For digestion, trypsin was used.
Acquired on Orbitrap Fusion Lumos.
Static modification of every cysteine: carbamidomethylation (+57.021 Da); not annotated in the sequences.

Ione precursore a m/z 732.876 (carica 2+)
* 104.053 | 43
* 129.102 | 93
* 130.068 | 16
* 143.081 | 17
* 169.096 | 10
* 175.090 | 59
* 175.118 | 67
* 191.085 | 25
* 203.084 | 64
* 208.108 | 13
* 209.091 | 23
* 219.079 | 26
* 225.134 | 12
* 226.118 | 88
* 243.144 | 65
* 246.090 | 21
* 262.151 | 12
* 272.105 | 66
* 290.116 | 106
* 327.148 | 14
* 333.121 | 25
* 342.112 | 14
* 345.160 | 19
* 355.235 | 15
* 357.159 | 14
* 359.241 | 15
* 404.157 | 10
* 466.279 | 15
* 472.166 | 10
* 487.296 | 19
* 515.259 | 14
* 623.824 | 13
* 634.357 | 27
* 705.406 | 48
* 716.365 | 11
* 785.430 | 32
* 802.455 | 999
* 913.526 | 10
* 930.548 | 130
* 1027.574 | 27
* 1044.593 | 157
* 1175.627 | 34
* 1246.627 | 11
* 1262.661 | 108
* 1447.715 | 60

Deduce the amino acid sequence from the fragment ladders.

The neutral mass calculated from the precursor m/z 732.876 and charge 2+ is 1463.737 Da.

y ions: C-terminus first, starting mass water plus a proton (19.018):
y1 175.118: +156.100 = R
y3 359.241: +184.123 = a gap that may be A + L/I (this step gives no order)
y4 487.296: +128.055 = Q
y5 634.357: +147.061 = F
y6 705.406: +71.049 = A
y7 802.455: +97.049 = P
y8 930.548: +128.093 = K
y9 1044.593: +114.045 = N
y10 1175.627: +131.034 = M
y11 1262.661: +87.034 = S
MH+ exceeds the last y ion by 202.08, corresponding to a gap that may be A + M, or T + T (this step gives no order)

Reading the b ions from the N-terminus, with a proton (1.007) as the start:
b2 203.084: +202.077 = a gap that may be A + M, or D + S, or T + T (this step gives no order)
b3 290.116: +87.032 = S

That gives [202.077]SMNKPAFQ[184.123]R; these steps do not settle the rest.

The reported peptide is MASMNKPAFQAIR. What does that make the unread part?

202.077 = MA (calculated 202.078)
184.123 = AI (calculated 184.121)
Calculated mass 1463.738 Da; observed 1463.737 Da.

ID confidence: high
Marked peaks: 802.46 -> y7, 1044.59 -> y9, 930.55 -> y8, 1262.66 -> y11, 290.12 -> b3, 175.12 -> y1, 272.11 -> b3-H2O, 243.14 -> int NK, 203.08 -> b2, 175.09 -> a2, 705.41 -> y6, 104.05 -> imm. M, 1175.63 -> y10, 785.43 -> y7-NH3, 634.36 -> y5, 1027.57 -> y9-NH3, 219.08 -> int SM, 191.09 -> int SM-CO, 333.12 -> int SMN, 246.09 -> int MN, 487.30 -> y4, 359.24 -> y3, 515.26 -> int PAFQA, 913.53 -> y8-NH3, 404.16 -> int ASMN, 169.10 -> int PA